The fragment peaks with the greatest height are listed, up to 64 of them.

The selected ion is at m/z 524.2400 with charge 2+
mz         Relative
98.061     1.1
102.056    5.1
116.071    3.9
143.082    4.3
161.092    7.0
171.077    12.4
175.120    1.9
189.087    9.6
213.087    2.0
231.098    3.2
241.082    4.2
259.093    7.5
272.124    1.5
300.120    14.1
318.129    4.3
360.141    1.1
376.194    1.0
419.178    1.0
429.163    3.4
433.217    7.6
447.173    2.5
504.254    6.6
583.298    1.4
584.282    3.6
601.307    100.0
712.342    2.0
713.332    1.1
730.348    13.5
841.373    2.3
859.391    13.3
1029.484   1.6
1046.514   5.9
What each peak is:
102.056: Imm-E
161.092: a2
171.077: b2-H2O
175.120: y1
189.087: b2
213.087: TE-H2O internal
231.098: TE internal
241.082: EE-H2O internal
259.093: EE internal
300.120: b3-H2O
318.129: b3
360.141: TEE internal
376.194: y3
419.178: a4
429.163: b4-H2O
433.217: y4
447.173: b4
504.254: y5
583.298: y6-H2O
584.282: y6-NH3
601.307: y6
712.342: y7-H2O
730.348: y7
859.391: y8
ID: STEEPAGSNR, very high, 99%
Modifications: none
Mass error: +2.5 ppm
Cleavages seen: 7 of 9
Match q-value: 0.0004
Protein's organism: Homo sapiens
Residues the ladder does not order: S1-T2, S8-N9

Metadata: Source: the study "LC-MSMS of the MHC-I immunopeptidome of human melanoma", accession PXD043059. The sample is from Homo sapiens. Keep in mind that nobody digested this sample with a protease before measuring it. Mass spectrometer used: orbitrap.